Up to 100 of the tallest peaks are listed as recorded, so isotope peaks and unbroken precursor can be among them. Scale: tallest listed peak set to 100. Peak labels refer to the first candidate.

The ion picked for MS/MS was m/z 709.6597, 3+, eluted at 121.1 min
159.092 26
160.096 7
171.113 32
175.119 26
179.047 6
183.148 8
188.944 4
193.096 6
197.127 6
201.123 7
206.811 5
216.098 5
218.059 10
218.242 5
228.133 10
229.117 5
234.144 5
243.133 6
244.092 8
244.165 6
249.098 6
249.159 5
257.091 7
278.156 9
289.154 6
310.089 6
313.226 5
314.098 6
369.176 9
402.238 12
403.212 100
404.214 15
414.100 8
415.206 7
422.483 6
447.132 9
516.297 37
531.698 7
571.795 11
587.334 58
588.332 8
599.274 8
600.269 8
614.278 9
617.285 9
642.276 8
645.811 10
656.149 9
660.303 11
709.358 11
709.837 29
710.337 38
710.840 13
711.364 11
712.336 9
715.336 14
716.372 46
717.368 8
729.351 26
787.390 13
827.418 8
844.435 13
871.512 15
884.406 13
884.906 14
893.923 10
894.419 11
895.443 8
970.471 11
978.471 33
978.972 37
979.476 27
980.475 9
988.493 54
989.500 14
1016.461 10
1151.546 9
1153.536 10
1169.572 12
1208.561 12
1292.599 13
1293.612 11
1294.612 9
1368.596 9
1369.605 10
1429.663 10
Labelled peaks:
- immonium W, 159.092
- immonium W iso1, 160.096
- int. AV, 171.113
- y1, 175.119
- int. VE-CO, 201.123
- int. SQ, 216.098
- int. C[+57.0215]G, 218.059
- int. VE, 229.117
- y3, 403.212
- y3 iso1, 404.214
- y4, 516.297
- y5, 587.334
- y5 iso1, 588.332
- b6-H2O, 642.276
- b6, 660.303
- y6, 716.372
- y7-NH3, 827.418
- y7, 844.435
- y9-H2O, 970.471
- y9, 988.493
- y9 iso1, 989.500
- y10, 1151.546
- y11, 1208.561
- y12, 1368.596
- y12 iso1, 1369.605
Proposed peptide: WSSVEAVC[+57.0215]GYGSQEALPMR (high, 99%)
Mods: carbamidomethylation on C8
Monoisotopic mass: 2125.9561 Da
Backbone bonds with an ion: 11 of 18
Source protein: TAF6-like RNA polymerase II p300/CBP-associated factor-associated factor 65 kDa subunit 6L (TAF6L, Q9Y6J9)
Protein's organism: Homo sapiens
Observed mass: 2125.957 Da
Residues whose order the peaks leave open: W1-A6, G11-S12, P17-M18

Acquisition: The sample was taken from Homo sapiens. Sample details: strain: K562; treatment: none (nuclear proteome); extract: nuclear extract, FASP digest; method: label-free, SAX fractionation; fraction: SAX pH 5. For digestion, trypsin was used. Tandem mass spectra were obtained by HCD.